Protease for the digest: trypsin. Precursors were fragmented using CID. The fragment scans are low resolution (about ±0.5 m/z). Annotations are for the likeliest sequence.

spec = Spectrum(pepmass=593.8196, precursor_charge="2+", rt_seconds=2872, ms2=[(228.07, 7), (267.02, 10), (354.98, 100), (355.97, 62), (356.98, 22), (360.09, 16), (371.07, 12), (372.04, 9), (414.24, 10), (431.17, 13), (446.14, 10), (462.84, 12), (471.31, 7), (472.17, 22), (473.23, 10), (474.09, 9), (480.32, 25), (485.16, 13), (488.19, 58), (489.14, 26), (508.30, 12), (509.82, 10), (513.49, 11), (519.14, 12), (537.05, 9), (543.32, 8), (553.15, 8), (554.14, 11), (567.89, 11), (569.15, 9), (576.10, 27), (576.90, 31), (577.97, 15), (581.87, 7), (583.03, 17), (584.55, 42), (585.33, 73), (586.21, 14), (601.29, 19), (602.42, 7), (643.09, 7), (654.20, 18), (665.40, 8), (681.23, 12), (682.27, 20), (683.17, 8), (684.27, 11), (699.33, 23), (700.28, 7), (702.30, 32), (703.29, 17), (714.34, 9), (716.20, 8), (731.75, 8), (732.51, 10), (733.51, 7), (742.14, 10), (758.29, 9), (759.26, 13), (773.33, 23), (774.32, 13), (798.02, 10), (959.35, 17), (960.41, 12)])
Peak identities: y3 +GQR (360.09) | y4 +A (431.17) | y5 +G (488.19) | y6 +L (601.29) | y7 +T (702.30) | y8 +A (773.33) | y9 +W (959.35) | y9(2+) (480.32) | b2 +LN (228.07) | b4 +WA (485.16) | b6 +TL (699.33) | y7-H2O (684.27) | b5-NH3 (569.15) | b6-H2O (681.23) | b6-NH3 (682.27) | precursor-H2O(2+) (584.55) | y6 13C (602.42) | b6-NH3 13C (683.17) | b6 13C (700.28) | y7 13C (703.29) | y8 13C (774.32) | y9 13C (960.41)
Proposed sequence: LNWATLGAGQR
How sure: secure, 99%
Molecular formula: C52H83N17O15; Monoisotopic mass: 1185.6255 Da; Precursor mass error: -0.7 ppm; Backbone bonds with an ion: 7 of 10; Order not fixed by the main ion series: L1-N2, G9-R11